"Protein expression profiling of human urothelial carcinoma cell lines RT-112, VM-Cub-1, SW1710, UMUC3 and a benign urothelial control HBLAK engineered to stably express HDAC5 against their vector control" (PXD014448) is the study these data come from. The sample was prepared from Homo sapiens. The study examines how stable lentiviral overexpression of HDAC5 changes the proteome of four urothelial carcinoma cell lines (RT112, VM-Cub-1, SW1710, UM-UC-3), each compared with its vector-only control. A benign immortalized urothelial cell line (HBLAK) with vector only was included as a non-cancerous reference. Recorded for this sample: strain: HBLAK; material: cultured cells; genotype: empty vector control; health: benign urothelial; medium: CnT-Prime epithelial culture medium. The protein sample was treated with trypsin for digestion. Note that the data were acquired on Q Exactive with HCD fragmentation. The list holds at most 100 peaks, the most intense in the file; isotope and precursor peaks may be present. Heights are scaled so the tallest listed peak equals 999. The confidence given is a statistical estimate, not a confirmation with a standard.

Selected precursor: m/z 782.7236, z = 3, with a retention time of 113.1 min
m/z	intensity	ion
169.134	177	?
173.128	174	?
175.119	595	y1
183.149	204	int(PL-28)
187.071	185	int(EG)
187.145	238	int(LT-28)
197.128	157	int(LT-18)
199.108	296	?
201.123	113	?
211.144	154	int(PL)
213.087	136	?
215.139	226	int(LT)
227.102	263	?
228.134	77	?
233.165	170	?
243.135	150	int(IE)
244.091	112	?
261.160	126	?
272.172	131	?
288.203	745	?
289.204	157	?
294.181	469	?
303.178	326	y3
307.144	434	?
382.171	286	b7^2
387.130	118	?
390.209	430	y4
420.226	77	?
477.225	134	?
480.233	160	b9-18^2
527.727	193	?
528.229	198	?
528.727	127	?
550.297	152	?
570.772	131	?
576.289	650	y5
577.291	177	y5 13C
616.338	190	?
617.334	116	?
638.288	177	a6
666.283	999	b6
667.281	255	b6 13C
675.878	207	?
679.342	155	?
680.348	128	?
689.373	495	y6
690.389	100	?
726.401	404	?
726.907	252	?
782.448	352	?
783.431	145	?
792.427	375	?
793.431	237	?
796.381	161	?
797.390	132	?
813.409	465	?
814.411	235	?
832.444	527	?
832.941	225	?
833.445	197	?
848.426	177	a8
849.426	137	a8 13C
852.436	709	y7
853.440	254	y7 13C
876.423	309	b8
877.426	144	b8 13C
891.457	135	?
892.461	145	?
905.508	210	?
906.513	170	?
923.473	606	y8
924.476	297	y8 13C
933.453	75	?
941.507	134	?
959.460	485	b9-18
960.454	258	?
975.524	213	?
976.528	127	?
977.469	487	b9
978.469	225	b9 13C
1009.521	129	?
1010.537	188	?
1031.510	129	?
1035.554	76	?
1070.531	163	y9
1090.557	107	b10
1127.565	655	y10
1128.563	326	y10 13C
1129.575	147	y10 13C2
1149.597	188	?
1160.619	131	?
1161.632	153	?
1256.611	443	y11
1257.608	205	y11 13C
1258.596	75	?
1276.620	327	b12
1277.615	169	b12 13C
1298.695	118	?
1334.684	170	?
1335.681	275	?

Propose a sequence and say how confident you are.
DRSSGYPLTIEGFAYLWSGAR, probability 0.99
Probably mixed in: KVDNELNPVWNEILEFDLR, 3+, precursor 781.74. Ions: 288.203 -> y2 | 550.297 -> y4 | 679.342 -> y5 | 792.427 -> y6 | 813.409 -> b7 | 905.508 -> y7